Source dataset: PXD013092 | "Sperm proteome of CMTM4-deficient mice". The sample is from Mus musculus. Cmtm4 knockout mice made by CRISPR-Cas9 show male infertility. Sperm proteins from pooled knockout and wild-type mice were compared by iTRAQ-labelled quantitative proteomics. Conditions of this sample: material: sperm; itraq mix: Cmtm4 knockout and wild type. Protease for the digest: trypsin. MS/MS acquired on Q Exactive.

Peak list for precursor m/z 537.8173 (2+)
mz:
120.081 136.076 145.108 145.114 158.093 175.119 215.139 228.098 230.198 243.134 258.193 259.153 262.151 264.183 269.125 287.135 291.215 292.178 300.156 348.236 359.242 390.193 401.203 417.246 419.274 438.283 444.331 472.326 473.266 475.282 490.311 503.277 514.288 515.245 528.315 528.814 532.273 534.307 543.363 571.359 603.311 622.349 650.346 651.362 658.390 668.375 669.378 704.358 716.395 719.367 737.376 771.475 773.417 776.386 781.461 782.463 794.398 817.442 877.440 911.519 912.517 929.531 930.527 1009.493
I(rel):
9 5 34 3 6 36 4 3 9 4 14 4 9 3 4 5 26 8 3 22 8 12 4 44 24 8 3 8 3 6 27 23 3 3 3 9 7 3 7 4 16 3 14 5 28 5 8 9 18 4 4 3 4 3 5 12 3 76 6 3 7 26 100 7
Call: [iTRAQ4plex]-LTLADIER
Certainty: 99%
Theoretical neutral mass: 1073.6203 Da
Precursor error: -0.2 ppm
Bonds covered: 7 of 7
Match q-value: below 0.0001
Taxon: Mus musculus
Observed mass: 1073.620 Da
Order taken from the database: none
Peaks accounted for: 175.119 (y1), 417.246 (y3), 532.273 (y4), 603.311 (y5), 716.395 (y6), 817.442 (y7), 258.193 (b1), 359.242 (b2), 472.326 (b3), 543.363 (b4), 658.390 (b5), 771.475 (b6), 158.093 (y1-NH3), 287.135 (y2-NH3), 515.245 (y4-NH3), 230.198 (a1), 444.331 (a3), 528.814 (p-H2O++), 300.156 (int LAD), 401.203 (int TLAD), 145.108 (cleaved tag)